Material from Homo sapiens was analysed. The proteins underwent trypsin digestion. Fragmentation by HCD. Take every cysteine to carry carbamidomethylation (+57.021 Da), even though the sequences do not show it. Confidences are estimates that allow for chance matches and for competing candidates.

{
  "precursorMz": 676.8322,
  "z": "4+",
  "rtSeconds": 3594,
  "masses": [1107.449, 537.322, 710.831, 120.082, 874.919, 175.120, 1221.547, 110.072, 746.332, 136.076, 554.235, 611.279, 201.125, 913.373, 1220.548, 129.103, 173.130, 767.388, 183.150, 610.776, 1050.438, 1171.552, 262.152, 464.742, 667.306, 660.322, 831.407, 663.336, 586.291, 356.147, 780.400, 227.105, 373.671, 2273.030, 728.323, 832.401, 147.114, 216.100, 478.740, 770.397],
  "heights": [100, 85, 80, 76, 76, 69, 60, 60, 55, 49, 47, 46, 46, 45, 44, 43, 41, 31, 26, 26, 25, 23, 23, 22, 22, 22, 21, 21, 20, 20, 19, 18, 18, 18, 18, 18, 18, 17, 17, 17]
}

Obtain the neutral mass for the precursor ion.
Using (m/z − 1.00728) × 4, the mass is 2703.300 Da.

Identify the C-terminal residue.
Arginine (R).

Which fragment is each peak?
[(175.120, "y1"), (262.152, "y2"), (667.306, "y5"), (913.373, "y7"), (1050.438, "y8"), (1107.449, "y9"), (554.235, "y9^2"), (1220.548, "y10"), (610.776, "y10^2"), (660.322, "y11^2"), (710.831, "y12^2"), (767.388, "y13^2"), (831.407, "y15^2"), (874.919, "y16^2"), (746.332, "b6"), (373.671, "b6^2"), (478.740, "b8^2"), (1171.552, "b11"), (586.291, "b11^2"), (728.323, "b6-18"), (173.130, "internal-LS-28"), (201.125, "internal-LS"), (216.100, "internal-SGA"), (110.072, "immonium H"), (120.082, "immonium F"), (1221.547, "y10 M+1")]

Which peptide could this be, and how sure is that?
- SKFHMDPLSGAITVIGHMDFEESR	0.98

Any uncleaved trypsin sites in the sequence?
The enzyme failed to cut after K2, giving a count of 1.

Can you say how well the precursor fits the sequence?
Error in ppm: +7.8 (calculated m/z 676.8269).

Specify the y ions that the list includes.
y1, y2, y5, y7, y8, y9, y10, y11, y12, y13, y15 and y16.

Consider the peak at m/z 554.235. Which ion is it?
That peak, m/z 554.235, is y9^2: the last 9 residues (GHMDFEESR), charge 2+.